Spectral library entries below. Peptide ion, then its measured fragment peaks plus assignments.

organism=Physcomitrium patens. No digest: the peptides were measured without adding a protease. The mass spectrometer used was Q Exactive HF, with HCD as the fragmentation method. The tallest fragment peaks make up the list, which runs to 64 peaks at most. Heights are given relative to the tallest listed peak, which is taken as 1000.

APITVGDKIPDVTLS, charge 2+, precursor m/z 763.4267
[129.102, 107], [141.102, 252] "a2", [169.097, 602] "b2", [178.203, 168], [183.149, 152] "int PI-CO"
[187.144, 275] "int IT-CO", [201.124, 126] "y2-H2O", [211.144, 154] "int PI", [213.087, 331] "int PD", [215.139, 500] "int IT"
[219.134, 489] "y2", [282.182, 386] "b3", [294.182, 277] "int PIT-H2O", [312.156, 447] "int PDV", [312.193, 139] "int PIT"
[320.182, 114] "y3", [365.219, 415] "b4-H2O", [383.230, 484] "b4", [395.194, 296], [413.204, 223] "int PDVT"
[454.303, 167] "a5", [464.288, 455] "b5-H2O", [482.298, 310] "b5", [508.278, 146], [526.288, 239] "int PDVTL"
[554.308, 125] "b11²⁺", [589.844, 191], [597.823, 244], [603.842, 194] "b12²⁺", [604.835, 101]
[609.841, 98], [614.352, 271], [631.331, 573] "y6", [631.860, 102], [640.369, 207]
[645.360, 587] "b13-H2O²⁺", [654.363, 527] "b13²⁺", [696.909, 115], [697.407, 118], [701.902, 220] "b14-H2O²⁺"
[710.909, 96] "b14²⁺", [711.406, 131] "b14²⁺+i", [725.384, 226], [727.436, 140], [782.441, 313] "b8"
[808.420, 149], [826.433, 258], [877.515, 165] "b9-H2O", [895.526, 1000] "b9", [925.501, 229]
[939.514, 161], [978.562, 147], [996.569, 96], [1026.549, 237] "y10-H2O", [1038.583, 126]
[1044.558, 818] "y10", [1107.604, 230] "b11", [1139.632, 154], [1143.626, 322] "y11", [1206.673, 521] "b12"
[1244.674, 567] "y12", [1289.709, 296] "b13-H2O", [1307.721, 707] "b13", [1357.758, 182] "y13"
Assignment confidence: 99%

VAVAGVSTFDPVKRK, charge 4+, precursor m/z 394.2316
[143.094, 279], [143.118, 222] "a2", [161.092, 92], [171.113, 163] "b2", [172.097, 251]
[184.133, 130], [189.087, 101], [193.139, 111], [202.108, 492], [212.165, 252]
[216.123, 82], [221.129, 118], [228.135, 188] "int VAG", [234.178, 373], [243.147, 179]
[245.150, 156], [258.170, 254], [272.150, 207], [284.186, 341], [284.684, 94]
[289.850, 120], [294.163, 119], [299.172, 335] "int AVAG", [302.197, 225], [312.715, 1000]
[314.100, 188], [314.219, 435] "y5²⁺", [319.066, 79], [323.212, 354], [325.723, 144]
[327.203, 74] "int VAGV", [330.565, 212], [334.728, 787], [342.726, 79], [345.240, 212]
[353.219, 87], [361.223, 71], [370.245, 187] "a5", [371.733, 80] "y6²⁺", [384.736, 145]
[397.598, 285], [398.240, 189] "b5", [412.274, 156], [412.768, 517], [423.322, 87]
[425.775, 141], [431.309, 95] "y3", [434.781, 418], [445.265, 213] "y7²⁺", [464.300, 315]
[478.976, 72], [484.789, 72], [485.287, 494], [495.791, 159] "y8²⁺", [499.336, 134]
[512.783, 199], [539.307, 327] "y9²⁺", [541.349, 82], [584.391, 141], [585.377, 208]
[627.431, 686] "y5", [685.391, 245] "b8", [742.457, 167] "y6", [889.525, 92] "y7"
Assignment confidence: 99%

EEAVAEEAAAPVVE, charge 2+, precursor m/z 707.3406
[129.102, 97], [136.076, 269], [148.060, 370] "y1", [169.134, 251] "int PV-CO", [178.201, 114]
[197.129, 530] "int PV", [201.123, 126], [223.108, 68], [240.134, 146] "int AAP", [247.129, 918] "y2"
[259.093, 85] "b2", [268.166, 84] "int APV", [296.197, 353] "int PVV", [312.120, 125] "b3-H2O", [330.130, 304] "b3"
[367.235, 96] "int APVV", [383.193, 118], [401.167, 128] "int AEEA", [411.188, 171] "b4-H2O", [429.200, 111] "b4"
[443.251, 1000] "y4", [450.702, 161], [454.194, 64], [472.205, 147], [482.226, 118] "b5-H2O"
[486.220, 122], [500.236, 138] "b5", [514.288, 158] "y5", [515.288, 294], [515.623, 217]
[515.957, 84], [534.746, 75], [543.243, 167], [571.274, 102], [599.637, 97]
[629.279, 106] "b6", [642.311, 167], [666.389, 84], [690.391, 74], [700.316, 89]
[713.348, 85], [730.292, 83], [739.363, 66], [758.321, 117] "b7", [771.353, 147]
[772.429, 439], [772.930, 483], [801.330, 152], [811.350, 111] "b8-H2O", [829.359, 221] "b8"
[838.432, 70], [842.391, 127], [872.368, 130], [882.386, 149] "b9-H2O", [889.107, 81]
[890.435, 88], [898.950, 224], [900.395, 514] "b9", [900.999, 78], [953.422, 132] "b10-H2O"
[971.433, 663] "b10", [1032.584, 111], [1036.531, 90], [1167.551, 73] "b12"
Assignment confidence: 99%

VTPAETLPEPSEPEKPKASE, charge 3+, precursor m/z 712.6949
[169.097, 211] "int PA", [173.128, 159] "a2", [178.197, 153], [178.207, 91], [186.076, 47]
[199.108, 85] "int TP", [201.123, 207] "b2", [204.087, 101], [213.087, 41], [227.103, 157] "int PE"
[235.092, 53] "y2", [270.145, 112] "int TPA", [296.124, 77] "int EPS-H2O", [298.140, 378] "int PAE", [302.135, 44] "int AET"
[314.135, 71] "int EPS", [316.150, 45], [358.172, 140], [367.198, 197], [369.213, 38] "b4"
[381.177, 126], [399.188, 244] "int TPAE", [411.224, 63], [443.238, 267] "y8²⁺", [463.205, 42]
[484.277, 131], [494.262, 261], [498.299, 78], [512.272, 335] "int PAETL", [531.279, 158] "y5"
[540.231, 88] "int PEPSE", [590.796, 47] "y11-H2O²⁺", [599.391, 137], [599.802, 696] "y11²⁺", [639.987, 167]
[645.991, 1000] "y18³⁺", [659.371, 47] "y6", [679.673, 71] "y19³⁺", [680.408, 38], [694.378, 49] "b7-H2O"
[703.847, 72] "y13-H2O²⁺", [707.028, 48], [720.357, 57], [738.368, 168], [769.392, 232] "y14²⁺"
[819.916, 141] "y15²⁺", [820.417, 163] "y15²⁺+i", [875.430, 70] "y16-H2O²⁺", [884.437, 235] "y16²⁺", [885.465, 573] "y8"
[894.422, 50], [904.446, 39], [919.955, 176] "y17²⁺", [968.483, 411] "y18²⁺", [995.590, 152]
[1004.476, 48], [1005.474, 52], [1014.510, 41] "y9", [1033.490, 44], [1051.498, 63]
[1057.561, 254], [1101.543, 43] "y10", [1198.596, 292] "y11", [1424.692, 367] "y13"
Assignment confidence: 99%

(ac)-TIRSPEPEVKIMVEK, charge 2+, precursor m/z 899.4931
[161.081, 433], [162.076, 145], [168.065, 219], [178.194, 147], [178.204, 1000]
[186.076, 180], [204.086, 298], [211.144, 138], [226.119, 117], [227.103, 111]
[258.108, 107], [276.155, 139] "y2", [375.224, 268] "y3", [376.233, 116], [413.251, 127] "b3"
[437.276, 363], [443.189, 181], [455.250, 244], [463.204, 107], [472.297, 133] "int VKIM"
[506.265, 331] "y4", [552.340, 917], [575.316, 206], [599.329, 148], [619.350, 147] "y5"
[646.356, 198], [646.866, 157] "b11²⁺", [647.361, 213], [712.383, 121] "b12²⁺", [712.888, 153] "b12²⁺+i"
[714.392, 560], [726.378, 559] "b6", [729.390, 166], [747.441, 141] "y6", [760.383, 112]
[761.382, 115], [826.439, 245] "b14²⁺", [835.449, 224], [876.446, 448], [890.486, 242] "parent-H2O²⁺"
[890.987, 420] "parent-NH3²⁺", [911.481, 134], [937.420, 114], [952.473, 324] "b8", [1008.490, 180]
[1026.558, 109], [1038.499, 116], [1051.541, 746] "b9", [1052.470, 211], [1052.563, 124]
[1068.571, 181], [1072.610, 146] "y9", [1099.469, 121], [1170.536, 115], [1172.515, 172]
[1179.632, 262] "b10", [1184.526, 117], [1214.528, 423], [1292.719, 226] "b11", [1346.572, 296]
[1423.763, 110] "b12", [1424.766, 141] "b12+i", [1506.649, 210], [1522.835, 154] "b13"
Assignment confidence: 99%